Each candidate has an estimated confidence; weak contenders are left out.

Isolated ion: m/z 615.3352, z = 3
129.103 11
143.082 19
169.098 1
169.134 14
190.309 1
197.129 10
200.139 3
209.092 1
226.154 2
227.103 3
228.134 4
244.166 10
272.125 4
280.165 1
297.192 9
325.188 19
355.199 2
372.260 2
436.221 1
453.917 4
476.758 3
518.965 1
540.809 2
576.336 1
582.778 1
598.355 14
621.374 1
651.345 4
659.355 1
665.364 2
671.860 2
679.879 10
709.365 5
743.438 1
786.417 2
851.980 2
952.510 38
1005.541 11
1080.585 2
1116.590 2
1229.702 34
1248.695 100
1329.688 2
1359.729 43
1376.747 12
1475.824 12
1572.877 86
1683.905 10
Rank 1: AAEPVQPAKPQEPEKPK
Estimated confidence: 99%
Other possibilities: none found
Modifications: none | Calculated mass: 1842.9840 Da | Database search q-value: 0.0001 | Observed mass: 1842.984 Da | Order taken from the database: P7-A8, P10-E12, P13-E14, P16-K17
Labelled peaks: y1-H2O (129.10); b2 (143.08); internal PA (169.10); internal PV-CO (169.13); internal PV (197.13); internal AK (200.14); internal EP-H2O (209.09); y2-H2O (226.15); internal EP (227.10); internal VQ (228.13); y2 (244.17); b3 (272.13); internal PAK (297.19); internal PVQ (325.19); y6-H2O^2 (355.20); y3 (372.26); y8^2 (476.76); y9^2 (540.81); y5 (598.36); internal PVQPAK (621.37); internal PAKPQE (651.35); y12-H2O^2 (679.88); y8 (952.51); y11 (1248.70); y12-NH3 (1359.73); y12 (1376.75); y13 (1475.82); y14 (1572.88); y15-H2O (1683.91)

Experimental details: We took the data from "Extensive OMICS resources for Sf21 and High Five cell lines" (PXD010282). Species listed for the study: Spodoptera frugiperda and Trichoplusia ni. Recorded for this sample: strain: High Five; material: cells; extract: tryptic peptides, high pH reversed-phase prefractionated; method: MaxQuant Andromeda peak list, HCD FTMS. The digestion used trypsin. Where isotope peaks gave a fragment's charge, it was converted to its singly charged m/z.